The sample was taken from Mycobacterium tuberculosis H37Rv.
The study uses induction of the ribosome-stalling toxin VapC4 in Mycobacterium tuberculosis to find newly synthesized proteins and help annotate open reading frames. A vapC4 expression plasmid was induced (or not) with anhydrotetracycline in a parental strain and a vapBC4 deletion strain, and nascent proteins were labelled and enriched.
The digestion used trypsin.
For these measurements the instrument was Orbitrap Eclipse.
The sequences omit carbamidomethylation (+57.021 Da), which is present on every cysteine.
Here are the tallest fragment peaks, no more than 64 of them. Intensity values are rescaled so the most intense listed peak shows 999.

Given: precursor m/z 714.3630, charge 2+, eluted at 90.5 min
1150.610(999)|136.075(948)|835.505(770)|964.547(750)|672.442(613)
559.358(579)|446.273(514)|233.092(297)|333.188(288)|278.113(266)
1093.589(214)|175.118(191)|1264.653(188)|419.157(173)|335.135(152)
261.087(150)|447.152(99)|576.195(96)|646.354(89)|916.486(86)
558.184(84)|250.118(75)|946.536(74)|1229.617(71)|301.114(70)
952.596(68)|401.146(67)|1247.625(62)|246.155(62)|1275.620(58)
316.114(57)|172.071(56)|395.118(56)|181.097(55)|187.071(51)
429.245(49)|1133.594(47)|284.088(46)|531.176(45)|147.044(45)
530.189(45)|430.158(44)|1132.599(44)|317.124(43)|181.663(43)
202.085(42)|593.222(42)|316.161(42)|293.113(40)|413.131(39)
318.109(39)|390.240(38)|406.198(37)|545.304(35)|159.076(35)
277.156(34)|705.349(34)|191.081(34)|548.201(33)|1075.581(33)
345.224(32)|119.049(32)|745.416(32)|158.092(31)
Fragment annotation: 175.118 = y1, 246.155 = y2, 333.188 = y3, 446.273 = y4, 559.358 = y5, 672.442 = y6, 835.505 = y7, 964.547 = y8, 1093.589 = y9, 1150.610 = y10, 1264.653 = y11, 278.113 = b2, 335.135 = b3, 593.222 = b5, 158.092 = y1-NH3, 316.161 = y3-NH3, 429.245 = y4-NH3, 946.536 = y8-H2O, 1075.581 = y9-H2O, 1132.599 = y10-H2O, 1133.594 = y10-NH3, 1247.625 = y11-NH3, 261.087 = b2-NH3, 317.124 = b3-H2O, 318.109 = b3-NH3, 447.152 = b4-NH3, 576.195 = b5-NH3, 250.118 = a2, 159.076 = internal SA, 172.071 = internal NG, 187.071 = internal GE, 277.156 = internal YL, 293.113 = internal EY, 301.114 = internal NGE, 316.114 = internal GEE, 390.240 = internal YLI, 406.198 = internal EYL, 430.158 = internal NGEE, 136.075 = Imm-Y
Peptide: YNGEEYLILSAR 0.99
Theoretical neutral mass: 1426.7092 Da | Precursor mass error: +1.5 ppm | Matched intensity: 83% | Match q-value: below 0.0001 | From protein: Co-chaperonin GroES (groES, P9WPE5) | Order not fixed by the main ion series: none